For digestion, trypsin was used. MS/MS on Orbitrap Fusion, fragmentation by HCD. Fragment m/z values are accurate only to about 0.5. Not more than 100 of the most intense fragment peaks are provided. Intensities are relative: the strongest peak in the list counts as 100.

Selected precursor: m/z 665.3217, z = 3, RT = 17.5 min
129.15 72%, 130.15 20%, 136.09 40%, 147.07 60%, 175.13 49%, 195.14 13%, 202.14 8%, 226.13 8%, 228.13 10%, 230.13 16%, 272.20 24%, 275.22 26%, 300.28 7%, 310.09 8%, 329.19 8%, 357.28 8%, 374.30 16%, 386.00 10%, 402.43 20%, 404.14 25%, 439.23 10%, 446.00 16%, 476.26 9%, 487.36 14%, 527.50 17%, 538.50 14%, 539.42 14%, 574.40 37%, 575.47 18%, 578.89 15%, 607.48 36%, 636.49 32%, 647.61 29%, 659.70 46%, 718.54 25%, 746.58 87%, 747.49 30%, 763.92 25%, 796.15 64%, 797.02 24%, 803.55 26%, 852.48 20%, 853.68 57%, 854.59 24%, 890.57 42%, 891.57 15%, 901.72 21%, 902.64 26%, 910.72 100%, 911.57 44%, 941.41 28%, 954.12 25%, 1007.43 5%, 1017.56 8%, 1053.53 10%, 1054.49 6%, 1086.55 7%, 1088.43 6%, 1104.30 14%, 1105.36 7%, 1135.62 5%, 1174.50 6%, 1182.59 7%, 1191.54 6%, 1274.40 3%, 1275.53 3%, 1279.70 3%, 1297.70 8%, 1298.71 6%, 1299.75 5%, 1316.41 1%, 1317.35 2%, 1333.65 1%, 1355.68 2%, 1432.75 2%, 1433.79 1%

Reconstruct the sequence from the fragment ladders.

In neutral form, the 3+ precursor at m/z 665.3217 has a mass of 1992.943 Da.

Stepping through the y ions from the C-terminus, beginning from water plus a proton (19.018):
y2 275.22: +256.20 = a gap consistent with K/Q + K/Q
y3 374.30: +99.08 = V
y4 487.36: +113.06 = L/I
y5 574.40: +87.04 = S
y7 803.55: +229.15 = perhaps D + N, or K/Q + T (order unknown)
y8 890.57: +87.02 = S
y9 1053.53: +162.96 = Y
y10 1182.59: +129.06 = E
y11 1297.70: +115.11 = D
Spacing between the final y ion and MH+: 696.25 = a gap that this step does not resolve

b series, reading in from the N-terminus, initial value a proton (1.007):
b2 175.13: +174.12 = perhaps A + C, or S + S (order unknown)
b4 404.14: +229.01 = perhaps D + N, or K/Q + T (order unknown)
b? 941.41: +537.27 = a gap that this step does not resolve
b? 1191.54: +250.13 = perhaps C + F, or C + M(+15.99), or H + L/I, or S + Y (order unknown)

b 404.14 plus y 1297.70 differs from the neutral mass plus two protons by 293.12 = perhaps H + R (order unknown)

Partial sequence: [174.12][229.01][293.12]DEYS[229.15]SLV[256.20]. L = Leu or Ile.

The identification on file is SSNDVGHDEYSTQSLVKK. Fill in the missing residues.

SS accounts for the 174.12 gap (calc. 174.064).
ND accounts for the 229.01 gap (calc. 229.070).
VGH accounts for the 293.12 gap (calc. 293.149).
TQ accounts for the 229.15 gap (calc. 229.106).
KK accounts for the 256.20 gap (calc. 256.190).
Calculated mass 1992.939 Da; observed 1992.943 Da.

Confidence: firm, 99%
Labelled peaks:
129.15 → y1-18
136.09 → Imm-Y
147.07 → y1 or a2
175.13 → b2
272.20 → b3-17
275.22 → y2
357.28 → y3-17
374.30 → y3
402.43 → y7(2+)
404.14 → b4
446.00 → y8(2+)
487.36 → y4
527.50 → y9(2+)
574.40 → y5
575.47 → y5+i
607.48 → y16(3+)
636.49 → y17(3+)
659.70 → precursor-18(3+)
746.58 → y13(2+)
796.15 → y14(2+)
803.55 → y7
853.68 → y15(2+)
890.57 → y8
891.57 → y8+i
910.72 → y16(2+)
941.41 → b9
954.12 → y17(2+)
1053.53 → y9
1054.49 → y9+i
1086.55 → b10-18
1174.50 → b11-17
1182.59 → y10
1191.54 → b11
1275.53 → b12-17
1279.70 → y11-18
1297.70 → y11
1298.71 → y11+i